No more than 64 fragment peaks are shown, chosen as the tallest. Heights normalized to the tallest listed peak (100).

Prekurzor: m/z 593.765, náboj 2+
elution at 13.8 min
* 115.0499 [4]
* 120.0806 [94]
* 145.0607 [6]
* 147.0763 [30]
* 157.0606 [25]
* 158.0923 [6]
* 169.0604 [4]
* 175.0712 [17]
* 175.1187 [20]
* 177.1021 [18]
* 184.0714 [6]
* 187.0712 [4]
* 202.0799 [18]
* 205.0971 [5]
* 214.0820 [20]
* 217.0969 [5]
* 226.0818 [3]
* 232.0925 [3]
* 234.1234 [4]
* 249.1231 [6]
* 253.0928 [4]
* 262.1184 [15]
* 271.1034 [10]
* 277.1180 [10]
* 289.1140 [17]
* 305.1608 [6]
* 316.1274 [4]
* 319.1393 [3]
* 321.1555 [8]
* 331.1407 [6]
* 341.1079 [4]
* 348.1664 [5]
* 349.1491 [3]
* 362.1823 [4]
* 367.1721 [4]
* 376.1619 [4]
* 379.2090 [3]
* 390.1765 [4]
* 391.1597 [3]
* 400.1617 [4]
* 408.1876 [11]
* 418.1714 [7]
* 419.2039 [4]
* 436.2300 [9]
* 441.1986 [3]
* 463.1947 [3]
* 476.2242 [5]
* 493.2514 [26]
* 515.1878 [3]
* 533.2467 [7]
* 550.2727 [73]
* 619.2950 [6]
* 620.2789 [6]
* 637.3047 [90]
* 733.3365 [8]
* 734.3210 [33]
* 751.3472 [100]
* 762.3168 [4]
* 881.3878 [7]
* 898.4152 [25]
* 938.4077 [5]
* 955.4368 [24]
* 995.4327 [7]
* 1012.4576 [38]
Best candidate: SSGGFNSGGGGFR
P(correct): 0.99
Molecular formula: C49H71N17O18
Share of listed intensity explained: 91%
Backbone bonds with an ion: 10 of 12
Protein match: Prolyl-tRNA synthetase (EU348_08325, A0A411DLE5)
Residues the ladder does not order: G11-F12
Peak labels: y(8) = 751.35 | imm. F = 120.08 | y(7) = 637.30 | y(6) = 550.27 | y(11) = 1012.46 | y(8)-NH3 = 734.32 | a(2) = 147.08 | y(5) = 493.25 | b(2)-H2O = 157.06 | y(9) = 898.42 | y(10) = 955.44 | b(3)-H2O = 214.08 | y(1) = 175.12 | internal NS = 202.08 | internal GF-CO = 177.10 | b(4) = 289.11 | b(2) = 175.07 | internal FN = 262.12 | b(4)-H2O = 271.10 | y(4) = 436.23 | y(8)-H2O = 733.34 | y(9)-NH3 = 881.39 | b(5)-H2O = 418.17 | y(11)-NH3 = 995.43 | y(6)-NH3 = 533.25 | internal SG = 145.06 | y(7)-H2O = 619.30 | y(2)-NH3 = 305.16 | y(7)-NH3 = 620.28 | y(1)-NH3 = 158.09 | internal NS-H2O = 184.07 | internal FNS-H2O = 331.14 | internal GF = 205.10 | y(5)-NH3 = 476.22 | y(10)-NH3 = 938.41 | y(3)-NH3 = 362.18 | internal FN-CO = 234.12 | y(4)-NH3 = 419.20 | y(8)-H2O 2+ = 367.17 | internal NSGG = 316.13 | internal GGFN = 376.16 | internal GG = 115.05 | y(3) = 379.21 | internal GFN = 319.14 | y(9)-NH3 2+ = 441.20 | internal FNS = 349.15 | b(3) = 232.09

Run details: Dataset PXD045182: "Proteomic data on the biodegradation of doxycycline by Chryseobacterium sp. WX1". The sample comes from Chryseobacterium sp. P567. The digest was prepared with trypsin. Mass spectrometer Orbitrap Exploris 480, fragmentation HCD.